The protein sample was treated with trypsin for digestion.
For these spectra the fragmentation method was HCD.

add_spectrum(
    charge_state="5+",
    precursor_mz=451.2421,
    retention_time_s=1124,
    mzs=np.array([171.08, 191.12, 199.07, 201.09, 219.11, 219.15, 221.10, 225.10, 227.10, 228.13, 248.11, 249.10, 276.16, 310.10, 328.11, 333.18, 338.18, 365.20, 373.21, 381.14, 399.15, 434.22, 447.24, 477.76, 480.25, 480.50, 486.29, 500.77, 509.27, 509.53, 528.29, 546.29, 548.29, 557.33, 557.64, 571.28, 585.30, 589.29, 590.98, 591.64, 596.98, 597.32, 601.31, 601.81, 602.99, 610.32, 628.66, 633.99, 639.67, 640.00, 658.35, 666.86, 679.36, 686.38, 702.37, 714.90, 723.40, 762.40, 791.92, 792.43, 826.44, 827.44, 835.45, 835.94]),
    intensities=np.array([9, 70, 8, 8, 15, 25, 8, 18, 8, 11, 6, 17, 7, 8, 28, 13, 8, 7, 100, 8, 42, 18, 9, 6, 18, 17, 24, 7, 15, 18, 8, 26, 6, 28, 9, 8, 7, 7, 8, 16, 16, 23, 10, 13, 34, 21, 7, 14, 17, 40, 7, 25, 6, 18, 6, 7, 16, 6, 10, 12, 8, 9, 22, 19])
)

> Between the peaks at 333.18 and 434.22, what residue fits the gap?
A residue mass of 101.05, that of threonine (T), matches the observed gap of 101.04.

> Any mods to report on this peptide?
None to report.

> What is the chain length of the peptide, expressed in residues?
Length: 19 residues.

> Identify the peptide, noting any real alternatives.
1. AFVQHSHLIQHQRVHTGEK - 0.99

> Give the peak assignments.
a2 = 191.12; y15(3+) = 602.99; y9(2+) = 546.29; y11(2+) = 666.86; y14(2+) = 835.45; y10(2+) = 610.32; y4 = 434.22; y12(2+) = 723.40; b2 = 219.11; y10-NH3(2+) = 601.81; y3 = 333.18; b13(2+) = 791.92; y10-H2O(2+) = 601.31; y7 = 826.44; int SHL = 338.18; b13(3+) = 528.29; y5 = 571.28; y2 = 276.16; y11-NH3(2+) = 658.35; y12-NH3(2+) = 714.90; int VQH = 365.20; y8(2+) = 477.76

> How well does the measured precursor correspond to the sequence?
The theoretical value, m/z 451.2417, yields a relative error of +0.8 ppm.